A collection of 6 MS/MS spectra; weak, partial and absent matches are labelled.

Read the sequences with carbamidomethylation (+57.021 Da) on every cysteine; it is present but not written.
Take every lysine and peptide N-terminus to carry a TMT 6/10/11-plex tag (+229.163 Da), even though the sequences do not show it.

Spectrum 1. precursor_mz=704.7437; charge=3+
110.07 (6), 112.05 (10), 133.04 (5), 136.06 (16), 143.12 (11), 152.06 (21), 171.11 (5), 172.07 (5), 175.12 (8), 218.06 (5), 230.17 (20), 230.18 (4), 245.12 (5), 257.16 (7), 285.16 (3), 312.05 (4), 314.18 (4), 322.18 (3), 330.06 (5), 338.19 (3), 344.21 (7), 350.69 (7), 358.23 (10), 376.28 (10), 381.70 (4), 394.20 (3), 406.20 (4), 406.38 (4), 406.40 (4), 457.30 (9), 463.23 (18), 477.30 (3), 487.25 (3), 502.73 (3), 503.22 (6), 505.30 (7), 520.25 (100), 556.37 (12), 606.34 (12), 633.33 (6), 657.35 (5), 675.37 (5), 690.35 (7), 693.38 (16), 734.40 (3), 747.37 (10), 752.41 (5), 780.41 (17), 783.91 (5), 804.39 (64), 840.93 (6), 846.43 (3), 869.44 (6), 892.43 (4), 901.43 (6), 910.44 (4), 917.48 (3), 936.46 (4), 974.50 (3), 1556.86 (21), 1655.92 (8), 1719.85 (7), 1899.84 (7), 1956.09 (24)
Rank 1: NLVPQQATVIRDGDK - 45%; alternatively other - 55%
Precursor neutral mass: 2111.209 Da
Ion assignments: y12 1556.86; whole tag 230.17; b3 556.37; y1 376.28; b2 457.30; y13 1655.92; b1 344.21

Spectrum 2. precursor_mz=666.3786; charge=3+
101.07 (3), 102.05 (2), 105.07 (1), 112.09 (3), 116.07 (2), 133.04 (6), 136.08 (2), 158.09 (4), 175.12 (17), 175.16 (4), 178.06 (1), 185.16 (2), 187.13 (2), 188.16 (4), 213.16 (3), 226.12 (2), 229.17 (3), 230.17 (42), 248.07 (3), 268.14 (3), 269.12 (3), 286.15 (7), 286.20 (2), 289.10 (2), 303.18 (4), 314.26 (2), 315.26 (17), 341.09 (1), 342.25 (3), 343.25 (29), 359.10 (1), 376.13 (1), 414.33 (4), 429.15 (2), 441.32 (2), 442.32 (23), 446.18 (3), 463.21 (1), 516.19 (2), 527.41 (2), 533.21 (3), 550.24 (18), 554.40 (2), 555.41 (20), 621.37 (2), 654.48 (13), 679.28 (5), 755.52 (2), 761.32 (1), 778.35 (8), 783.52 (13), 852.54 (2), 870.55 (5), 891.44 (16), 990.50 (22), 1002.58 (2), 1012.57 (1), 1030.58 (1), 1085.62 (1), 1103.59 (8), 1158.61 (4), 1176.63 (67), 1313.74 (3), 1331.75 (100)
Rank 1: unknown
Precursor neutral mass: 1996.114 Da

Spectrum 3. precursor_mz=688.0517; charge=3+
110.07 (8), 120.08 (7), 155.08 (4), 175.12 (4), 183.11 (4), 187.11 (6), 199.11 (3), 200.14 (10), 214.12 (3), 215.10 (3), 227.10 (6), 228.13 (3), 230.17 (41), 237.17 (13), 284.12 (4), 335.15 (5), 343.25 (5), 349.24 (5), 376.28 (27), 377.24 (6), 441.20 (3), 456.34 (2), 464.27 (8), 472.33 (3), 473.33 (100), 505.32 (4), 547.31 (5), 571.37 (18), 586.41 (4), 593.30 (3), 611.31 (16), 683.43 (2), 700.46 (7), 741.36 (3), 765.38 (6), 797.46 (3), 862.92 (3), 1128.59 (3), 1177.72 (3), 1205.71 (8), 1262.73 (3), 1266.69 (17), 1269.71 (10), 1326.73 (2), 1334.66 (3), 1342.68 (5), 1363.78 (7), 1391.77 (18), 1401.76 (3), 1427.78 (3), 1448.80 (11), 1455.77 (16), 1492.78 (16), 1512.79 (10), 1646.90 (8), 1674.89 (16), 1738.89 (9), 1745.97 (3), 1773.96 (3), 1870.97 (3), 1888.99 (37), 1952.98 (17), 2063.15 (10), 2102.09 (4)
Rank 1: LLDPEPSFLKECR - 70%; alternatively other - 30%
Precursor neutral mass: 2061.133 Da
Ion assignments: whole tag 230.17; b3 571.37; Imm-F 120.08; b1 343.25; y2 335.15; y1 175.12; b5 797.46; b2 456.34

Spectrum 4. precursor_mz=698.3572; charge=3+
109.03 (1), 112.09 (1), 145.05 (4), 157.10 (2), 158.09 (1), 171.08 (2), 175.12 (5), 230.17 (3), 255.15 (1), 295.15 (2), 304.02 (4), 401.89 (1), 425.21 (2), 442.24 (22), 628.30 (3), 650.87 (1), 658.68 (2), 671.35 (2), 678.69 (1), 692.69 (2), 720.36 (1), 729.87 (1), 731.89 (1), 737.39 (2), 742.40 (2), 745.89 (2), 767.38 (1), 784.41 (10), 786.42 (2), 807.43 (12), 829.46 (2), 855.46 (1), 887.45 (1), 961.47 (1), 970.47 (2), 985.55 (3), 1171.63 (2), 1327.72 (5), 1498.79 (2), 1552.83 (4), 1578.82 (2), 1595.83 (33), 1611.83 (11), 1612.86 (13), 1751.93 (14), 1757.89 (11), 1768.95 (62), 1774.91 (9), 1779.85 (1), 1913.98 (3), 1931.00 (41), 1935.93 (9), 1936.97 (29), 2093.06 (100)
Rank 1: HQCFHIGEKCYR - 45%; alternatively other - 55%
Precursor neutral mass: 2092.050 Da
Ion assignments: precursor 2093.06; b9 1595.83; y1 175.12; whole tag 230.17; b9-NH3 1578.82; precursor-NH3^3 692.69; y4 855.46; y1-NH3 158.09; Imm-R-NH3 112.09

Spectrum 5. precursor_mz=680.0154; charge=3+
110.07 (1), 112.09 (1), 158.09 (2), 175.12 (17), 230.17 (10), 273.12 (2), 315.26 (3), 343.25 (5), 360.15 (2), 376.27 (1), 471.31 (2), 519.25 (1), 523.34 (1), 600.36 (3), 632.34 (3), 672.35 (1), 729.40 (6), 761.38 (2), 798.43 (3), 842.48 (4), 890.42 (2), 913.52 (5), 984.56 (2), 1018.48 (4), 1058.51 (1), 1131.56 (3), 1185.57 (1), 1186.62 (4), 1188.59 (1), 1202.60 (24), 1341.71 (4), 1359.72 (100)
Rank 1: RPAEDMEEEQAFK - 80%; alternatively other - 20%
Precursor neutral mass: 2037.024 Da
Ion assignments: whole tag 230.17; b5 798.43; y1 376.27; y2 523.34; Imm-R-NH3 112.09; b7 1058.51

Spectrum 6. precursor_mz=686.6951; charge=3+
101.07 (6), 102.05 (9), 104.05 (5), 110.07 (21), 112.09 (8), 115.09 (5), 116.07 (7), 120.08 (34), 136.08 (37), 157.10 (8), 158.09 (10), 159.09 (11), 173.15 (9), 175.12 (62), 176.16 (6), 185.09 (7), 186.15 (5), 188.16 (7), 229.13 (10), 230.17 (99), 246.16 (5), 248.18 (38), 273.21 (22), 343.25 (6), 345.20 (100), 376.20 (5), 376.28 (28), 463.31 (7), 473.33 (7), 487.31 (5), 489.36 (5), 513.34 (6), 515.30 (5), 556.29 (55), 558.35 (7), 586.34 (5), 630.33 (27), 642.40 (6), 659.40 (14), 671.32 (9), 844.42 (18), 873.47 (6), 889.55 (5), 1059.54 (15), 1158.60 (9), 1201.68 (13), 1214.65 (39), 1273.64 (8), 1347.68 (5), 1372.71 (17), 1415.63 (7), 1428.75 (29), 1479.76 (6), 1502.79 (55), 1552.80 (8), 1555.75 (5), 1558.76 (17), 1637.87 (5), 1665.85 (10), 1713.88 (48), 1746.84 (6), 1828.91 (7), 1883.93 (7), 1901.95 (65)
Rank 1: unassigned
Precursor neutral mass: 2057.063 Da

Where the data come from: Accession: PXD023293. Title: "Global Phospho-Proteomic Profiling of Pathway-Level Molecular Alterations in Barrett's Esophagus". Sample source (organism): Homo sapiens. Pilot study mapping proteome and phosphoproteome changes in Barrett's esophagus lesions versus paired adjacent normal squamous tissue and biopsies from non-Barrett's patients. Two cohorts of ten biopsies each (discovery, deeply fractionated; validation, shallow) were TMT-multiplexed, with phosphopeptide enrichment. The peptides come from proteins digested with trypsin. Instrument = Q Exactive HF-X. Peaks come from MaxQuant's processed lists, in which most multiply charged fragments are given as 1+.